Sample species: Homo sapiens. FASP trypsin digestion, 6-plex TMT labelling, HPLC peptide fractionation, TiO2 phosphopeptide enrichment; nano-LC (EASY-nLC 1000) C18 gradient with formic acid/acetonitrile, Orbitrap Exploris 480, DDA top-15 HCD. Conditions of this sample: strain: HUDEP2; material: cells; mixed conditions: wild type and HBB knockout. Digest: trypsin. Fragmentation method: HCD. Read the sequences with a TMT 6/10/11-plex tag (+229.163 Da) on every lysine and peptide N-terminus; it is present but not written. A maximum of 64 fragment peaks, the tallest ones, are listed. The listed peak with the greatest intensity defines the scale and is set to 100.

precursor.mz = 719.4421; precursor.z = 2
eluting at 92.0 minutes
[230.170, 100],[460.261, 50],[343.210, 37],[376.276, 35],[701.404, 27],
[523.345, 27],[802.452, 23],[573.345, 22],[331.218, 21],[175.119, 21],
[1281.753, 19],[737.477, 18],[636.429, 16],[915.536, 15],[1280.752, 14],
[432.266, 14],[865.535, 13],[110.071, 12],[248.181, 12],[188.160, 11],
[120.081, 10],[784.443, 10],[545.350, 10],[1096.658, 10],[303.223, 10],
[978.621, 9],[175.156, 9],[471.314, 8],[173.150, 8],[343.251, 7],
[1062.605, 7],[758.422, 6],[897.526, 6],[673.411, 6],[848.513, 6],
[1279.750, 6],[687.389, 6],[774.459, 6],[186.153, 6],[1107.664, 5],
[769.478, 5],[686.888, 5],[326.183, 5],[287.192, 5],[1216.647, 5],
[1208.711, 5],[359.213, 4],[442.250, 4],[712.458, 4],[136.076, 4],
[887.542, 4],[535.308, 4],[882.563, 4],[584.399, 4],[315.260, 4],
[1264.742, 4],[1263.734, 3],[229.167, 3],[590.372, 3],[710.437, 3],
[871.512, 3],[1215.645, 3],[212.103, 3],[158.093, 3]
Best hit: TEIQTLFK (confident, 99%)
Molecular formula: C61[13C]8H114N12[15N]2O18 | Precursor error: +3.6 ppm | Explained intensity: 64% | Bond coverage: 7 of 7 | From protein: ADP-ribosylation factor GTPase-activating protein 2 (ARFGAP2, Q8N6H7) | Organism: Homo sapiens
Peak labels:
- 376.276: y1
- 523.345: y2
- 636.429: y3
- 737.477: y4
- 865.535: y5
- 978.621: y6
- 1107.664: y7
- 331.218: b1
- 460.261: b2
- 573.345: b3
- 701.404: b4
- 802.452: b5
- 915.536: b6
- 1062.605: b7
- 848.513: y5-NH3
- 442.250: b2-H2O
- 784.443: b5-H2O
- 897.526: b6-H2O
- 303.223: a1
- 432.266: a2
- 545.350: a3
- 673.411: a4
- 774.459: a5
- 887.542: a6
- 710.437: precursor-H2O^2
- 120.081: immonium F
- 230.170: tag ion